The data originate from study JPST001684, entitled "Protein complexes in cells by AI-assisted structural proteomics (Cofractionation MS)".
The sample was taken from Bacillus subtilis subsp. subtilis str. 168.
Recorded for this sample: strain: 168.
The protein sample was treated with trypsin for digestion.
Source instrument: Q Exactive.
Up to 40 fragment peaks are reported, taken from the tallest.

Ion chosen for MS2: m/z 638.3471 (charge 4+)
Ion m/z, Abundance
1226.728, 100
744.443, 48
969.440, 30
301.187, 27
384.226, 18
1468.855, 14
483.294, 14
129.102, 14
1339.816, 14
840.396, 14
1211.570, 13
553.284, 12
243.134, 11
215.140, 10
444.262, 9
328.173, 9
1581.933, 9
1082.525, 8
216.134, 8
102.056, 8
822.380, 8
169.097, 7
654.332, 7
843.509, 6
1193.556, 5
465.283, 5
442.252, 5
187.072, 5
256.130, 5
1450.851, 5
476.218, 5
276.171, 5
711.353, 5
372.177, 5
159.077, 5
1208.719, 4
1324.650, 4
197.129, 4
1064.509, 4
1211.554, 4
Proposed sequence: GRNPQTGEEIEIPASKVPAFKPGK (0.99)
Modified residues: none
Precursor error: -0.3 ppm
Matched intensity: 97%
Backbone bonds with an ion: 12 of 23
Protein: DNA-binding protein HU 1 (hbs, P08821)
Residues: 60-83
Species: Bacillus subtilis
Precursor neutral mass: 2549.359 Da
Order taken from the database: G1-N3, P4-Q5, P13-K16, P18-K21, P22-K24
Labelled peaks: Imm-E at 102.056; y1-H2O at 129.102; int TG at 159.077; int PA at 169.097; int GE at 187.072; int VP at 197.129; int EI-CO at 215.140; int SK at 216.134; int EI at 243.134; int PAS at 256.130; int FK at 276.171; y3 at 301.187; b3 at 328.173; int EEI at 372.177; int PASK at 384.226; int PAFK at 444.262; b9-H2O++ at 476.218; int PASKV at 483.294; b5 at 553.284; b6 at 654.332; b7 at 711.353; y7 at 744.443; b8-H2O at 822.380; b8 at 840.396; y8 at 843.509; b9 at 969.440; b10-H2O at 1064.509; b10 at 1082.525; b11-H2O at 1193.556; y12-H2O at 1208.719; b11 at 1211.570; y12 at 1226.728; b12 at 1324.650; y13 at 1339.816; y14-H2O at 1450.851; y14 at 1468.855; y15 at 1581.933